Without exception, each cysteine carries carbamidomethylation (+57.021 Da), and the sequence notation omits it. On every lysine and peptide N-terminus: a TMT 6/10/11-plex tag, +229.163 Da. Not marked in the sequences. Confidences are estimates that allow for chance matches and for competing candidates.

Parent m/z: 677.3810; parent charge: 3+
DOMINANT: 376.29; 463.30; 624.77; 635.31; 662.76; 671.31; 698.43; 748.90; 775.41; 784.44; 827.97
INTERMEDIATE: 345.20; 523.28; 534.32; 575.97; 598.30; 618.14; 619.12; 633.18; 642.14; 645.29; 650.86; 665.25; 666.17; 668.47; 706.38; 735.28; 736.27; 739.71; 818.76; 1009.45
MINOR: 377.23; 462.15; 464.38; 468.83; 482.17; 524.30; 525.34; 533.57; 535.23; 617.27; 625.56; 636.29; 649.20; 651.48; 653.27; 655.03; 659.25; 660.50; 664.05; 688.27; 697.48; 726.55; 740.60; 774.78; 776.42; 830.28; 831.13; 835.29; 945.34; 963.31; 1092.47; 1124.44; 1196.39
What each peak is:
784.44: b13^2
671.31: prec-H2O^3
698.43: b11^2
463.30: y2
827.97: b14^2
748.90: b12^2
662.76: b10^2
376.29: y1
635.31: y4
534.32: y3
598.30: b9^2
706.38: y5
633.18: y10^2
525.34: b8-H2O^2
464.38: y2 M+1
636.29: y4 M+1
482.17: y7^2
535.23: y3 M+1
617.27: y4-H2O
377.23: y1 M+1
468.83: b7-H2O^2
Match: LHSAQTSIQEATASK, 99%
Molecular formula: C81[13C]8H150N22[15N]2O29
Theoretical neutral mass: 2029.1210 Da
Matched intensity: 57%
Cleavages seen: 8 of 14
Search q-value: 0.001
Protein match: Nuclear pore membrane glycoprotein 210 (Nup210, Q9QY81)
Protein positions: 1562-1576
Protein's organism: Mus musculus
Neutral mass: 2029.121 Da
Stretches of unproven order: L1-Q5, T6-I8

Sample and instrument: The sample under study is from Mus musculus. Protease: trypsin. Which fragmentation method? CID. The fragment scans are low resolution (about ±0.5 m/z).